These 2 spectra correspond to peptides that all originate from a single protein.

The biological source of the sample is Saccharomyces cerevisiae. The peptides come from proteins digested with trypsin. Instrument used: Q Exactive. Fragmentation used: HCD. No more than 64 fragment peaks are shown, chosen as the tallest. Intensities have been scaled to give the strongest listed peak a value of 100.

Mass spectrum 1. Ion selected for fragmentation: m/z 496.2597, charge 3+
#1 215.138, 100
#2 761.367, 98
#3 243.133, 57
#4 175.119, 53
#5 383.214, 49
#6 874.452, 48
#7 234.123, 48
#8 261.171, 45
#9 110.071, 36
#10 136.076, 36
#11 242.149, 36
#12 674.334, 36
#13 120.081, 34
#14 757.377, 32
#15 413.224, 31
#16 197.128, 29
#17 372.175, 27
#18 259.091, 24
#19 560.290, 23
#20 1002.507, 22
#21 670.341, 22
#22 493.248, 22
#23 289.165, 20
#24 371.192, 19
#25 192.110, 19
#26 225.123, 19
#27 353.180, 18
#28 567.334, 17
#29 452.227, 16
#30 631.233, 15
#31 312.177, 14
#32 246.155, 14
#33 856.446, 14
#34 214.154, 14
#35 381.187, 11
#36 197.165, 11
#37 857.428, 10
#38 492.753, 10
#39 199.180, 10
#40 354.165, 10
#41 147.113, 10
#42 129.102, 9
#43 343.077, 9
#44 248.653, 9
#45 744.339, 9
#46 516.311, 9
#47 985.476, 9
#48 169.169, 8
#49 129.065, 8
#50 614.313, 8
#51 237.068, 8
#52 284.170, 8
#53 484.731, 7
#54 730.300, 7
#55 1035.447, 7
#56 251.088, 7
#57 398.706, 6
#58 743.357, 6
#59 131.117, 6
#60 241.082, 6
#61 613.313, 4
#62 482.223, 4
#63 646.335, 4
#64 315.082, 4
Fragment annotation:
* 175.119 = y1 +R
* 312.177 = y2 +H
* 413.224 = y3 +T
* 560.290 = y4 +F
* 674.334 = y5 +N
* 761.367 = y6 +S
* 381.187 = y6^2
* 874.452 = y7 +I
* 1002.507 = y8 +Q
* 243.133 = b2 +LE
* 372.175 = b3 +E
* 613.313 = b5 +LQ
* 743.357 = y6-H2O
* 744.339 = y6-NH3
* 856.446 = y7-H2O
* 857.428 = y7-NH3
* 985.476 = y8-NH3
* 492.753 = y8-H2O^2
* 493.248 = y8-NH3^2
* 614.313 = y10-NH3^2
* 225.123 = b2-H2O
* 354.165 = b3-H2O
* 215.138 = a2
* 214.154 = internal LQ-CO
* 241.082 = internal EE-H2O
* 242.149 = internal LQ
* 259.091 = internal EE
* 353.180 = internal ELQ-H2O
* 371.192 = internal ELQ
* 110.071 = H immonium
* 120.081 = F immonium
Candidate sequences: {"LEELQISNFTHR": "99%"}

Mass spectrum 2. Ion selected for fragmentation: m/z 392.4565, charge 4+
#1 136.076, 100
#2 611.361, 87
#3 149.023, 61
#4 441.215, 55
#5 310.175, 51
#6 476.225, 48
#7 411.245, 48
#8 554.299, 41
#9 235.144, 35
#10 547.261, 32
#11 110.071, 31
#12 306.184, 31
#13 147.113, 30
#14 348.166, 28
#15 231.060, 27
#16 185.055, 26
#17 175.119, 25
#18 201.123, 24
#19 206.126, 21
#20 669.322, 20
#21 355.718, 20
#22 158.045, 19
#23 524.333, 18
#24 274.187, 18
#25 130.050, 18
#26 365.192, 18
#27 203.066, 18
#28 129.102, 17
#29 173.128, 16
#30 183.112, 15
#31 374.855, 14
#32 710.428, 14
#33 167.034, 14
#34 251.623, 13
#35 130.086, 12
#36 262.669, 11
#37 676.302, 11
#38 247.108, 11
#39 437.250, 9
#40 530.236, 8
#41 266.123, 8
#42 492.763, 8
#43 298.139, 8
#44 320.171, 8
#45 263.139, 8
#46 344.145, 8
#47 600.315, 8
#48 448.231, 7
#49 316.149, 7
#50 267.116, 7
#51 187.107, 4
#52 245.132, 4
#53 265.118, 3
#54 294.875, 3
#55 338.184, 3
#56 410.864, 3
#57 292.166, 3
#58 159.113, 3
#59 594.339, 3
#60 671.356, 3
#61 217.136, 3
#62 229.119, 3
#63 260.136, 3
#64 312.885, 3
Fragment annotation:
* 175.119 = y1 +R
* 274.187 = y2 +V
* 411.245 = y3 +H
* 206.126 = y3^2
* 524.333 = y4 +L
* 262.669 = y4^2
* 611.361 = y5 +S
* 306.184 = y5^2
* 710.428 = y6 +V
* 355.718 = y6^2
* 437.250 = y7^2 +Y
* 229.119 = b2 +EV
* 594.339 = y5-NH3
* 492.763 = y8-H2O^2
* 348.166 = b3-H2O
* 476.225 = b4-H2O
* 547.261 = b5-H2O
* 676.302 = b6-H2O
* 201.123 = a2
* 338.184 = a3
* 159.113 = internal VS-CO
* 187.107 = internal VS
* 235.144 = internal YV-CO
* 263.139 = internal YV
* 266.123 = internal HQ
* 365.192 = internal VHQ
* 110.071 = H immonium
* 136.076 = Y immonium
Candidate sequences: {"EVHQAEYVSLHVR": "99%"}

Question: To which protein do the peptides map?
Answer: N-terminal acetyltransferase A complex catalytic subunit ARD1 (ARD1, P07347).

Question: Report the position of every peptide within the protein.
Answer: EVHQAEYVSLHVR (143-155), LEELQISNFTHR (196-207).

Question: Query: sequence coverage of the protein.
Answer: Sequence coverage: 25/238 residues, 11%.